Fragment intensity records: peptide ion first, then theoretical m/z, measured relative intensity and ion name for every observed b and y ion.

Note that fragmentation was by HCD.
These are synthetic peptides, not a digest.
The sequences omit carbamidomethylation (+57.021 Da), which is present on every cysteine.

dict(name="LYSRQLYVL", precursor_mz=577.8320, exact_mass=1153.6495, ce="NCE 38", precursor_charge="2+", peakList=[(132.102, 31, "y_1"), (231.170, 27, "y_2"), (277.155, 11, "b_2"), (324.677, 8, "b_5²⁺"), (364.187, 2, "b_3"), (381.219, 3, "b_6²⁺"), (520.288, 28, "b_4"), (521.290, 5, "y_8²⁺"), (648.346, 71, "b_5"), (761.430, 100, "b_6"), (791.477, 2, "y_6"), (878.509, 34, "y_7"), (924.494, 95, "b_7"), (1023.562, 8, "b_8"), (1041.573, 10, "y_8")])

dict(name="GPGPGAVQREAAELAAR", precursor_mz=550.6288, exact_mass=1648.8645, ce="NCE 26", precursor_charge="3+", peakList=[(155.081, 17, "b_2"), (175.119, 2, "y_1"), (212.103, 11, "b_3"), (309.156, 2, "b_4"), (317.193, 3, "y_3"), (366.177, 2, "b_5"), (430.277, 4, "y_4"), (437.214, 3, "b_6"), (475.246, 2, "b_10²⁺"), (493.773, 3, "y_9²⁺"), (510.765, 3, "b_11²⁺"), (536.283, 1, "b_7"), (546.283, 3, "b_12²⁺"), (557.802, 9, "y_10²⁺"), (559.320, 4, "y_5"), (607.336, 18, "y_11²⁺"), (610.805, 2, "b_13²⁺"), (630.357, 5, "y_6"), (642.855, 10, "y_12²⁺"), (667.347, 2, "b_14²⁺"), (671.365, 21, "y_13²⁺"), (701.394, 2, "y_7"), (702.865, 2, "b_15²⁺"), (719.892, 37, "y_14²⁺"), (748.402, 100, "y_15²⁺")])

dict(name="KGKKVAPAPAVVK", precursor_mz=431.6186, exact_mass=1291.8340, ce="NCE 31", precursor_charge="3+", peakList=[(147.113, 48, "y_1"), (173.128, 5, "y_3²⁺"), (186.124, 17, "b_2"), (246.181, 21, "y_2"), (257.173, 10, "y_5²⁺"), (306.713, 33, "b_6²⁺"), (314.219, 14, "b_3"), (345.250, 7, "y_3"), (355.240, 10, "b_7²⁺"), (390.758, 24, "b_8²⁺"), (416.287, 10, "y_4"), (439.285, 7, "b_9²⁺"), (474.803, 29, "b_10²⁺"), (513.340, 100, "y_5"), (524.337, 33, "b_11²⁺"), (541.382, 2, "b_5"), (573.872, 7, "b_12²⁺"), (584.377, 2, "y_6"), (612.419, 21, "b_6"), (681.429, 40, "y_7"), (780.509, 21, "b_8"), (948.599, 7, "b_10"), (1047.667, 5, "b_11")])

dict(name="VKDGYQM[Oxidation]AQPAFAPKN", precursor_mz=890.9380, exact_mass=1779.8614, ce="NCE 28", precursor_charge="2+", peakList=[(228.171, 10, "b_2"), (261.156, 11, "y_2"), (343.198, 10, "b_3"), (358.208, 100, "y_3"), (429.246, 36, "y_4"), (563.282, 6, "b_5"), (576.314, 9, "y_5"), (603.285, 2, "b_11²⁺"), (647.351, 2, "y_6"), (676.819, 1, "b_12²⁺"), (691.341, 6, "b_6"), (712.337, 3, "b_13²⁺"), (744.404, 52, "y_7"), (760.864, 2, "b_14²⁺"), (777.356, 1, "y_14²⁺"), (824.911, 5, "b_15²⁺"), (838.376, 5, "b_7"), (841.404, 10, "y_15²⁺"), (872.462, 6, "y_8"), (909.413, 7, "b_8"), (943.500, 8, "y_9"), (1037.472, 29, "b_9"), (1090.535, 7, "y_10"), (1205.562, 6, "b_11"), (1218.594, 7, "y_11"), (1352.630, 15, "b_12"), (1381.657, 1, "y_12"), (1423.667, 36, "b_13"), (1438.678, 5, "y_13"), (1553.705, 8, "y_14")])

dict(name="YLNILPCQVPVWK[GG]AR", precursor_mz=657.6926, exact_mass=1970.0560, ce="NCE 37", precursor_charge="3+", peakList=[(175.119, 8, "y_1"), (246.156, 3, "y_2"), (277.155, 11, "b_2"), (337.690, 1, "y_4²⁺"), (391.198, 23, "b_3"), (435.751, 6, "y_6²⁺"), (488.294, 6, "y_3"), (504.282, 13, "b_4"), (617.366, 9, "b_5"), (674.373, 23, "y_4"), (677.856, 3, "y_10²⁺"), (714.419, 1, "b_6"), (773.442, 10, "y_5"), (870.494, 100, "y_6"), (969.563, 7, "y_7"), (1097.621, 5, "y_8"), (1257.652, 2, "y_9"), (1354.705, 8, "y_10")])

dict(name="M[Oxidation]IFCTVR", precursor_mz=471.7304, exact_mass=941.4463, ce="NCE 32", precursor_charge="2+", peakList=[(175.119, 12, "y_1"), (261.127, 8, "b_2"), (274.187, 5, "y_2"), (341.671, 3, "y_5²⁺"), (375.235, 13, "y_3"), (408.195, 5, "b_3"), (535.266, 39, "y_4"), (682.334, 100, "y_5"), (795.418, 13, "y_6")])

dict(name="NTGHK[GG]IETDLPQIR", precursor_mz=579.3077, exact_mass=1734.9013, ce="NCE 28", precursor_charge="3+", peakList=[(175.119, 3, "y_1"), (216.098, 6, "b_2"), (257.161, 20, "y_4²⁺"), (288.203, 2, "y_2"), (313.703, 3, "y_5²⁺"), (383.204, 3, "b_6²⁺"), (410.178, 2, "b_4"), (416.262, 4, "y_3"), (447.725, 6, "b_7²⁺"), (498.249, 4, "b_8²⁺"), (513.314, 100, "y_4"), (555.762, 13, "b_9²⁺"), (612.304, 8, "b_10²⁺"), (626.398, 20, "y_5"), (652.316, 4, "b_5"), (663.872, 2, "y_10²⁺"), (732.402, 3, "y_11²⁺"), (741.425, 18, "y_6"), (760.913, 14, "y_12²⁺"), (765.400, 6, "b_6"), (811.436, 6, "y_13²⁺"), (842.473, 22, "y_7"), (894.443, 4, "b_7"), (971.516, 13, "y_8"), (1084.600, 2, "y_9"), (1110.517, 4, "b_9"), (1223.601, 3, "b_10")])

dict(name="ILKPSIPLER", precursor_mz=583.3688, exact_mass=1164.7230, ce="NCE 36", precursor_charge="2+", peakList=[(175.119, 14, "y_1"), (227.175, 3, "b_2"), (304.162, 1, "y_2"), (406.237, 4, "y_7²⁺"), (417.246, 1, "y_3"), (470.285, 8, "y_8²⁺"), (514.298, 13, "y_4"), (627.382, 2, "y_5"), (714.414, 7, "y_6"), (811.467, 100, "y_7"), (939.562, 10, "y_8")])

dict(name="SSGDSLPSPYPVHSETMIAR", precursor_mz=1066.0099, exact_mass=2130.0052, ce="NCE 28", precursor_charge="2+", peakList=[(347.120, 6, "b_4"), (547.236, 17, "b_6"), (700.853, 17, "y_12²⁺"), (792.896, 100, "y_14²⁺"), (807.403, 11, "y_7"), (849.438, 11, "y_15²⁺"), (892.954, 22, "y_16²⁺"), (944.462, 11, "y_8"), (991.437, 11, "b_10"), (1140.583, 33, "y_10"), (1400.699, 22, "y_12"), (1584.784, 39, "y_14")])

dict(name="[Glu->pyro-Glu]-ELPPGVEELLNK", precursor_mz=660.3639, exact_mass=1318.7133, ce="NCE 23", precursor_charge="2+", peakList=[(261.156, 2, "y_2"), (322.176, 4, "b_3"), (374.240, 1, "y_3"), (476.250, 3, "b_5"), (548.306, 100, "y_10²⁺"), (575.319, 4, "b_6"), (616.366, 2, "y_5"), (745.409, 11, "y_6"), (844.477, 1, "y_7"), (901.499, 2, "y_8"), (998.552, 8, "y_9")])

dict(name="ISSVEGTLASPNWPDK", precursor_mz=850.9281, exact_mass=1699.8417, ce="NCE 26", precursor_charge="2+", peakList=[(147.113, 6, "y_1"), (201.123, 11, "b_2"), (262.140, 7, "y_2"), (288.155, 6, "b_3"), (359.193, 86, "y_3"), (387.224, 9, "b_4"), (516.266, 13, "b_5"), (545.272, 10, "y_4"), (674.336, 9, "b_7"), (756.367, 62, "y_6"), (843.400, 81, "y_7"), (914.437, 100, "y_8"), (1027.521, 51, "y_9"), (1128.568, 21, "y_10"), (1185.590, 90, "y_11"), (1314.632, 70, "y_12"), (1342.664, 12, "b_13"), (1413.701, 10, "y_13"), (1500.733, 15, "y_14")])

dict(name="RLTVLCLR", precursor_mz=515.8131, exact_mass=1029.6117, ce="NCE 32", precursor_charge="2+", peakList=[(175.119, 100, "y_1"), (270.192, 7, "b_2"), (288.203, 14, "y_2"), (292.200, 8, "b_5²⁺"), (371.240, 6, "b_3"), (372.215, 9, "b_6²⁺"), (428.757, 2, "b_7²⁺"), (448.234, 10, "y_3"), (470.309, 62, "b_4"), (561.318, 20, "y_4"), (583.393, 72, "b_5"), (660.386, 18, "y_5"), (743.423, 55, "b_6"), (761.434, 64, "y_6"), (856.507, 34, "b_7"), (874.518, 75, "y_7")])

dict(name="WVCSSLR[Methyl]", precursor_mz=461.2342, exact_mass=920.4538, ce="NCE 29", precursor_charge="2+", peakList=[(189.135, 9, "y_1"), (286.155, 7, "b_2"), (302.219, 2, "y_2"), (318.660, 2, "y_5²⁺"), (389.251, 4, "y_3"), (446.186, 1, "b_3"), (476.283, 21, "y_4"), (636.313, 100, "y_5"), (735.382, 40, "y_6")])